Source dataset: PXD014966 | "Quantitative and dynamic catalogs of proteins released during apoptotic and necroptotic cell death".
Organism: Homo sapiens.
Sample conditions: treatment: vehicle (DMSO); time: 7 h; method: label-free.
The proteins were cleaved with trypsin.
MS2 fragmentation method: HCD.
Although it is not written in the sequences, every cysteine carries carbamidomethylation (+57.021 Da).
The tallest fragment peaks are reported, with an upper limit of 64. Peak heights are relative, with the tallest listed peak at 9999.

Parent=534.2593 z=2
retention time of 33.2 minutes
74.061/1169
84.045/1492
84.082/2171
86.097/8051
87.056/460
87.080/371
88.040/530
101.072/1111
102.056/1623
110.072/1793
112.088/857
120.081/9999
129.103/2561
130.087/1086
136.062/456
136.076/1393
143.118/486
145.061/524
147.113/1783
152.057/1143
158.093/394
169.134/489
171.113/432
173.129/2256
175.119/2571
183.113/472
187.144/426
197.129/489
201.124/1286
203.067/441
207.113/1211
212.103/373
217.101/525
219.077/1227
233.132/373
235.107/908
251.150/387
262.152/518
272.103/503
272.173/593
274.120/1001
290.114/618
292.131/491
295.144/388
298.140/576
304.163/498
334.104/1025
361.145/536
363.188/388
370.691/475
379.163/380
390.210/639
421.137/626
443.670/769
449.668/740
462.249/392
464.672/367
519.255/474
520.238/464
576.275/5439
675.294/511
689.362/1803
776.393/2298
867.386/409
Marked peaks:
84.05 → immonium E-18
86.10 → immonium L/I
101.07 → immonium Q
102.06 → immonium E
112.09 → immonium R-17
120.08 → immonium F
143.12 → int(LG-28)
145.06 → b_2
158.09 → y_1-17
171.11 → int(LG)
173.13 → int(SL-28)
175.12 → y_1
183.11 → int(SL-18)
201.12 → int(SL)
207.11 → int(SF-28)
235.11 → int(SF)
262.15 → y_2
274.12 → b_3-18
292.13 → b_3
379.16 → b_4
390.21 → y_3
519.26 → y_4
576.28 → y_5
689.36 → y_6
776.39 → y_7
Top candidate: GSFSLGEQSR (confidence 0.99)
Explained intensity: 61% | Bond coverage: 8 of 9 | From protein: DDB1- and CUL4-associated factor 11 (DCAF11, Q8TEB1) | Residues: 146-155 | Organism: Homo sapiens | Precursor neutral mass: 1066.504 Da | Order not shown by the fragments: G1-S2